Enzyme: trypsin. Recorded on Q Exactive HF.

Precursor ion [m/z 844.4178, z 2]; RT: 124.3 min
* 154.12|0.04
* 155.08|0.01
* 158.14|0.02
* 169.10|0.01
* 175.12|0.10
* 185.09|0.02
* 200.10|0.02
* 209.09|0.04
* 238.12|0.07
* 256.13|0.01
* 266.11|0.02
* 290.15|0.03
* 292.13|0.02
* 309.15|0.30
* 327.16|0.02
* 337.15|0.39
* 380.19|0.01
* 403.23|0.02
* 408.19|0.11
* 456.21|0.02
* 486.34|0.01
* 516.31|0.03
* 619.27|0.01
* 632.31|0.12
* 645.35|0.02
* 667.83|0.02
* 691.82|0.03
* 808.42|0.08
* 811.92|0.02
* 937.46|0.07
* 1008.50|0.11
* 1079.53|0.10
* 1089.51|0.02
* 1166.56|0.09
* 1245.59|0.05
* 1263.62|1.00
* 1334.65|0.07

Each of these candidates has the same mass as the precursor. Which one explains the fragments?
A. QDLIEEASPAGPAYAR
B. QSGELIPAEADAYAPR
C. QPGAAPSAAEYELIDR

The answer is C. How many b and y ions does each candidate match? 1 for A, 1 for B and 14 for C.

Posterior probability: 99%
Explained peaks: internal PG at 155.08, internal AP at 169.10, y1 at 175.12, internal PS at 185.09, internal GAA at 200.10, b2-NH3 at 209.09, internal APS-H2O at 238.12, internal APS at 256.13, b3-NH3 at 266.11, y2 at 290.15, internal AAPS at 327.16, b4-NH3 at 337.15, y3 at 403.23, b5-NH3 at 408.19, internal PSAAE at 456.21, y4 at 516.31, internal PSAAEY at 619.27, y11^2+ at 632.31, y5 at 645.35, y12^2+ at 667.83, y6 at 808.42, y7 at 937.46, y8 at 1008.50, y9 at 1079.53, y10 at 1166.56, y11 at 1263.62, y12 at 1334.65